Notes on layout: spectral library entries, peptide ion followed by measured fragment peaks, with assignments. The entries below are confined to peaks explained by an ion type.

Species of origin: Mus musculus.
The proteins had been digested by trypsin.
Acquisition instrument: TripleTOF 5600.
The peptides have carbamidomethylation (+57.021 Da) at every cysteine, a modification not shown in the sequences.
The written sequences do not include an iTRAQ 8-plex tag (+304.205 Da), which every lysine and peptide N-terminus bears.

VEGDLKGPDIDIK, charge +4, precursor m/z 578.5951
270.109(36) GPD internal
305.212(46) cleaved tag
376.283(11) a1
404.280(67) b1
451.315(100) y1
533.321(24) b2
564.401(39) y2
590.341(9) b3
625.881(20) b6^2+
654.386(8) b7^2+
679.429(25) y3
702.404(6) KGPD internal
705.370(86) b4
792.515(6) y4
818.455(14) b5
1519.858(12) b9
1747.982(9) b11
Match confidence: almost certain

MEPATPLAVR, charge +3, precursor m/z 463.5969
175.118(50) y1
257.165(9) y2-17
274.185(9) y2
282.180(18) PLA internal
305.209(23) cleaved tag
328.201(14) y3-17
345.224(25) y3
408.253(17) a1
436.248(74) b1
458.309(30) y4
537.303(20) a2
555.360(9) y5
565.292(100) b2
656.401(16) y6
662.345(9) b3
709.435(11) y7-18
727.449(12) y7
733.381(13) b4
824.498(18) y8
Match confidence: almost certain

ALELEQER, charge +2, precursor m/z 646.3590
158.092(5) y1-17
175.119(28) y1
287.137(4) y2-17
305.210(8) cleaved tag
376.247(17) b1
432.220(8) y3
489.332(5) b2
561.262(3) y4
618.373(11) b3
674.349(12) y5
731.462(5) b4
803.389(9) y6
860.503(5) b5
916.477(23) y7
1117.601(3) b7
1291.712(100) prec
Match confidence: almost certain

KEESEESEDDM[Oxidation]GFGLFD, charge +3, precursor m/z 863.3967
262.115(33) GFG internal
281.112(68) y2
498.302(22) b3^2+
714.375(42) b7^2+
737.502(42) b1
778.905(38) b8^2+
827.403(34) b9-18^2+
884.915(30) b10-18^2+
893.918(100) b10^2+
967.433(17) b11^2+
995.599(22) b3
1097.993(35) b14^2+
1340.703(52) b6
1671.828(64) b9
1926.902(52) b12-64
1990.908(61) b12
Match confidence: almost certain

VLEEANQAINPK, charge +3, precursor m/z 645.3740
102.055(8) immonium E
186.086(10) AN internal
243.109(15) NQ internal
259.090(7) EE internal
274.686(14) y2^2+
305.210(25) cleaved tag
372.177(10) LEE internal
376.291(9) a1
404.276(93) b1
451.316(66) y1
517.360(57) b2
548.367(99) y2
618.409(9) a3
662.411(30) y3
775.442(100) b4
775.495(16) y4
846.487(7) b5
932.524(8) a6
960.527(33) b6
1071.570(10) b7-17
1088.590(43) b7
1142.594(8) b8-17
1159.613(32) b8
1159.661(7) y8
Match confidence: almost certain